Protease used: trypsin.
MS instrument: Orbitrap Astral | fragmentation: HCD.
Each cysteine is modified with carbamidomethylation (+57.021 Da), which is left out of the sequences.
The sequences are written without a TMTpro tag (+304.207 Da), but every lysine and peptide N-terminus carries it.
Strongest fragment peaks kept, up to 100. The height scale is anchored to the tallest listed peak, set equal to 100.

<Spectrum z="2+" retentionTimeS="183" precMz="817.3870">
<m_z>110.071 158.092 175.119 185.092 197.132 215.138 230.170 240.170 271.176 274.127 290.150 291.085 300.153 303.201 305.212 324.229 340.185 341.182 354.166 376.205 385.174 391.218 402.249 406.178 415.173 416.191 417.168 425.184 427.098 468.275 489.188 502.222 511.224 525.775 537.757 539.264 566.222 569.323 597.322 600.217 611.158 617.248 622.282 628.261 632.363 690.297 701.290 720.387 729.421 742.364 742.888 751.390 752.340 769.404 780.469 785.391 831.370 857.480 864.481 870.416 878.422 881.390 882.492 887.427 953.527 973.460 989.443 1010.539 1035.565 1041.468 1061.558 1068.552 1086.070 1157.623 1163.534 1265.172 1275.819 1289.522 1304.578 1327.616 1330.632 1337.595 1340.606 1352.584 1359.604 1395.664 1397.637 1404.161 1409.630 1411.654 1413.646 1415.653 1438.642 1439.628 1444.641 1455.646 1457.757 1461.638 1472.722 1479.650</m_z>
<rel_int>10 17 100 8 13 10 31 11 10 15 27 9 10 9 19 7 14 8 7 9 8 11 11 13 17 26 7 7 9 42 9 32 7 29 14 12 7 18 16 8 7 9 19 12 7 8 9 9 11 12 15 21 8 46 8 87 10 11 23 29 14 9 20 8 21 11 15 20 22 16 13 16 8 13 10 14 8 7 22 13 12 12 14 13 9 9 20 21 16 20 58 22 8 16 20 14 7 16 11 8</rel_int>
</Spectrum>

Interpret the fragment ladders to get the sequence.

The precursor ion at m/z 817.3870 carries charge 2+, so its neutral mass is 1632.759 Da.

Series: y; read from: C-terminus; start: water plus a proton (19.018):
y1 175.119: +156.101 = R
y2 290.150: +115.031 = D
y4 566.222: +276.072 = a mass that would fit E + M(+15.99)
Interval from the last y ion to the full peptide (MH+): 1067.54 = a gap, left open

The b series is read from the N-terminus and starts from a proton (1.007):
b1 468.275: +467.268 = Y with the terminal +304.21
b2 597.322: +129.047 = E
b4 769.404: +172.082 = a mass that would fit A + T
b5 882.492: +113.088 = L/I
b6 953.527: +71.035 = A
b7 1068.552: +115.025 = D

Reading, N- to C-terminus: YE[gap 172.082]LAD[gap 276.072]DR (unresolved stretches are given as masses). Any L could be I.

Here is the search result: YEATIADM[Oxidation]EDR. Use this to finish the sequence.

172.082 Da is AT, whose residues add up to 172.085.
276.072 Da is M[Oxidation]E, whose residues add up to 276.078.
Peptide mass: 1632.763 Da (calculated).

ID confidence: very strong
Ions assigned:
* 175.119 = y1
* 290.150 = y2
* 566.222 = y4
* 468.275 = b1
* 597.322 = b2
* 769.404 = b4
* 882.492 = b5
* 953.527 = b6
* 1068.552 = b7
* 158.092 = y1-NH3
* 502.222 = y4-CH4SO
* 617.248 = y5-CH4SO
* 973.460 = y9-CH4SO
* 751.390 = b4-H2O
* 864.481 = b5-H2O
* 1395.664 = b10-CH4SO
* 569.323 = a2
* 785.391 = parent-CH4SO^2+
* 300.153 = IAD internal
* 305.212 = cleaved tag